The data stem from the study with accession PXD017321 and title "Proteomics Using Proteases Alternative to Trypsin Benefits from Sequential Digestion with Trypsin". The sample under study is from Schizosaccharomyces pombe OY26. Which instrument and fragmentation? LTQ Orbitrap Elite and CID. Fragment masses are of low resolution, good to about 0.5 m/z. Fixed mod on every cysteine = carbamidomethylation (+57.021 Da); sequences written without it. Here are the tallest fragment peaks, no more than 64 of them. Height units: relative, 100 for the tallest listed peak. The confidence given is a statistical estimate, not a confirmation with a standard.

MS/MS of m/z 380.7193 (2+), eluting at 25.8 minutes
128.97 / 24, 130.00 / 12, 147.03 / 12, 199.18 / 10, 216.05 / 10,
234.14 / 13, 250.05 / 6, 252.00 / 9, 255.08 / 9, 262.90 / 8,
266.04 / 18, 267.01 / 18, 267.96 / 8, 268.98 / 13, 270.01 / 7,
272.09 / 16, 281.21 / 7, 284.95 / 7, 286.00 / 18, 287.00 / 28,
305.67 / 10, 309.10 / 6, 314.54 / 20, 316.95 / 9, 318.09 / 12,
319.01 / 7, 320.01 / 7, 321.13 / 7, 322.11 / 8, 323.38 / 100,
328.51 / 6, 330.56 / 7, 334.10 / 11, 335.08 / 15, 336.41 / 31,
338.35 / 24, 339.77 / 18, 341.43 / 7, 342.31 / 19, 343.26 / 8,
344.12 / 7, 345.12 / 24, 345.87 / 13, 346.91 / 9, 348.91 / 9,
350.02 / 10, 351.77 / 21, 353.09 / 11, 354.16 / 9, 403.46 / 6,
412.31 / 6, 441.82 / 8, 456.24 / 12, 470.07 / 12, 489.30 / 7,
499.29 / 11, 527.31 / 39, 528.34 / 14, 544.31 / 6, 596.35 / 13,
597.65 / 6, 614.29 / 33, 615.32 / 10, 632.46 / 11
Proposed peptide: DRALASK
Confidence in the match: 75%
Alternatives: DRIAASK (15%)
Observed mass: 759.424 Da
Labelled peaks (best match):
y1	147.03
y2	234.14
b2-NH3	255.08
b2	272.09
y6++	323.38
b4	456.24
y5	489.30
b5	527.31
b5 iso1	528.34
b6-H2O	596.35
b6	614.29
b6 iso1	615.32